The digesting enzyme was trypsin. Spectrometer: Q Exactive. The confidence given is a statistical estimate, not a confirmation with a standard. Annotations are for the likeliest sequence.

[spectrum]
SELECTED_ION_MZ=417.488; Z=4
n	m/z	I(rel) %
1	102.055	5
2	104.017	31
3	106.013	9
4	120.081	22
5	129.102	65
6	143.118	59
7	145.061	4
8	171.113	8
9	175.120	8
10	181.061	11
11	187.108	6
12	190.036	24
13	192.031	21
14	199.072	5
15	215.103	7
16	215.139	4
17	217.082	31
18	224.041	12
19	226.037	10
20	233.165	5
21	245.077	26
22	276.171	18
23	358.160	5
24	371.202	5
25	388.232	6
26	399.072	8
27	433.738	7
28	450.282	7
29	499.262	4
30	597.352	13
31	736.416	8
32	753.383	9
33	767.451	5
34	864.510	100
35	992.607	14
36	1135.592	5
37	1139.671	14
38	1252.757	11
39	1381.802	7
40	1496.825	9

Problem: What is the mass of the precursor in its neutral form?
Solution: 1665.923 Da, which is the difference m/z − 1.00728 multiplied by 4.

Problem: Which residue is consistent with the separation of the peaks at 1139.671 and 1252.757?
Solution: Observed difference: 113.086. Matching residue: leucine or isoleucine (L/I). Residue mass: 113.084.

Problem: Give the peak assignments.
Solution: {"y3": 450.282, "y4": 597.352, "y6": 767.451, "y7": 864.510, "y8": 992.607, "y9": 1139.671, "y10": 1252.757, "y11": 1381.802, "y12": 1496.825, "b2": 171.113, "y1-18": 129.102, "a2": 143.118, "int(VD-28)": 187.108, "int(VD)": 215.103, "int(DE-28)": 217.082, "int(DE)": 245.077, "int(FK)": 276.171, "int(DEI)": 358.160, "immonium E": 102.055, "immonium F": 120.081}

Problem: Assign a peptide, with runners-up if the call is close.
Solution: {"AVDEIFKPGLFFRK": "99%"}

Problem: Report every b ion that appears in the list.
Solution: b2.

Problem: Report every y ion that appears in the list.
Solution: y3, y4, y6, y7, y8, y9, y10, y11 and y12.

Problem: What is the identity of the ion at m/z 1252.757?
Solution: The ion y10 accounts for m/z 1252.757: the last 10 residues (IFKPGLFFRK), charge 1+.